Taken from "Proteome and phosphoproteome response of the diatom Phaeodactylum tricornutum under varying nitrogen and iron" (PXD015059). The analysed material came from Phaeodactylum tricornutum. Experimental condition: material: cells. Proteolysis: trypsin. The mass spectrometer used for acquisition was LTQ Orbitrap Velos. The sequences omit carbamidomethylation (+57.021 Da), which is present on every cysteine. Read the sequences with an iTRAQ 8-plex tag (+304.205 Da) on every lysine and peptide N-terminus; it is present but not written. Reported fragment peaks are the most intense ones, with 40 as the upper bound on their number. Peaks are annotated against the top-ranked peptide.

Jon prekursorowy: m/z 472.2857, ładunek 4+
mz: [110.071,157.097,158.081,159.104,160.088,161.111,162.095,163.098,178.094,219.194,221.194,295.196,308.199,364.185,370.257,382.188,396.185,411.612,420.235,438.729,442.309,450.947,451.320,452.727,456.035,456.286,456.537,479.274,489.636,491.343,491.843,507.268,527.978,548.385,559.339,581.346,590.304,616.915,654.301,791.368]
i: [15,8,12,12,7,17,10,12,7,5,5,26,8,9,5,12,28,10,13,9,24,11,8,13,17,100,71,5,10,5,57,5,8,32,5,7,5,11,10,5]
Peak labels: {"imm. H": 110.07, "b4++": 396.19, "y5+++": 411.61, "b1+": 420.24, "y2++": 442.31, "y1+": 451.32, "b5++": 452.73, "parent-CH4SO++++": 456.29, "parent-CH4SO++++ M+1": 456.54, "b7+++": 479.27, "y7+++": 489.64, "y3++": 491.84, "b2+": 507.27, "y4++": 548.39, "b3-CH4SO+": 590.30, "y5++": 616.92, "b3+": 654.30, "b4+": 791.37}
Peptide: DSM(ox)HLVKK
Probability correct: 99%
Mods: oxidation on M3; Mass error: -4.6 ppm; Share of listed intensity explained: 66%; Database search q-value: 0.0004; Protein: Uncharacterized protein (PTTT1_LOCUS5232, A0A8J9WZ89); Protein positions: 22-29; Taxon: Phaeodactylum tricornutum; Measured neutral mass: 1885.114 Da